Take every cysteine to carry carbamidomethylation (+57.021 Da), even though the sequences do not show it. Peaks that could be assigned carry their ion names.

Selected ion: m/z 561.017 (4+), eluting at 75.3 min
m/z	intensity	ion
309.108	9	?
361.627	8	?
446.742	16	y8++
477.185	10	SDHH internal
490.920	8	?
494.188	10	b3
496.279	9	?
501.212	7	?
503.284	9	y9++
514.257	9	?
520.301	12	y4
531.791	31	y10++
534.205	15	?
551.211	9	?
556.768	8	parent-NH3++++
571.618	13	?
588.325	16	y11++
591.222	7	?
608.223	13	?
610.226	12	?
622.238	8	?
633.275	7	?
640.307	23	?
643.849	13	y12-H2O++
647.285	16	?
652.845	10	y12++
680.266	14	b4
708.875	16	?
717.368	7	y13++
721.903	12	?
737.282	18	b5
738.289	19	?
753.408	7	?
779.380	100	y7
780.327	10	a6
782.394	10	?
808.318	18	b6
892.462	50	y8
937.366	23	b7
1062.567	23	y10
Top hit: FCWWGAEEIGLLGSDHHVK - high
Modifications: only the fixed ones
Theoretical neutral mass: 2240.0473 Da
Share of listed intensity explained: 63%
Backbone bonds with an ion: 11 of 18
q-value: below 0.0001
Residues whose order the peaks leave open: F1-W3, G13-D15, H16-K19

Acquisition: Sample species: Adineta vaga. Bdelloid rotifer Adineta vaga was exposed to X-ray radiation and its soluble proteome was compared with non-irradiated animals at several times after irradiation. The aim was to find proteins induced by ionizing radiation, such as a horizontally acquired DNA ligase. Sample details: material: whole animal soluble protein extract. Proteolysis was carried out with trypsin. The instrument used was timsTOF Pro.